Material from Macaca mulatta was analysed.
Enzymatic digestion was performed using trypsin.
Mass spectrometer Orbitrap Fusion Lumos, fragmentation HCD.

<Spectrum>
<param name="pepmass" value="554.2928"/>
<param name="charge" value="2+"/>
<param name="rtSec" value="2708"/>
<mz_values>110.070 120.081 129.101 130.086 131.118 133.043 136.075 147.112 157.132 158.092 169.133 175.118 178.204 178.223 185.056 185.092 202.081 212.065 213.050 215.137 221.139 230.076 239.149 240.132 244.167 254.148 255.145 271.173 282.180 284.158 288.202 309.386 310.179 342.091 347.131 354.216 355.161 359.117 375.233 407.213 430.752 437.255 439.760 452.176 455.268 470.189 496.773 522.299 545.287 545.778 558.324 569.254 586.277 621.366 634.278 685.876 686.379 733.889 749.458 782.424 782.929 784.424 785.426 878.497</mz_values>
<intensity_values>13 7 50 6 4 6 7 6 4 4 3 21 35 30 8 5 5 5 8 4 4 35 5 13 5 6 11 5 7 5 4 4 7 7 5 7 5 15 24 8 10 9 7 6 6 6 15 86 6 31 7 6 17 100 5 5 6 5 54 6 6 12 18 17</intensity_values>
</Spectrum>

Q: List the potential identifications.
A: {"DNEKVFSLR": "99%"}

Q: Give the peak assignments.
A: 621.366 = y5+ | 522.299 = y4+ | 749.458 = y6+ | 230.076 = b2+ | 545.778 = precursor-NH3++ | 375.233 = y3+ | 175.118 = y1+ | 878.497 = y7+ | 586.277 = b5+ | 496.773 = y8++ | 359.117 = b3+ | 430.752 = y7-H2O++ | 213.050 = b2-NH3+ | 342.091 = b3-NH3+ | 120.081 = imm. F | 439.760 = y7++ | 470.189 = b4-NH3+ | 545.287 = precursor-H2O++ | 569.254 = b5-NH3+ | 212.065 = b2-H2O+ | 202.081 = a2+ | 271.173 = y2-NH3+ | 288.202 = y2+ | 158.092 = y1-NH3+

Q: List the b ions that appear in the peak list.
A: b2, b3 and b5.

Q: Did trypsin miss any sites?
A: Cleavage was missed after K4, for a total of 1.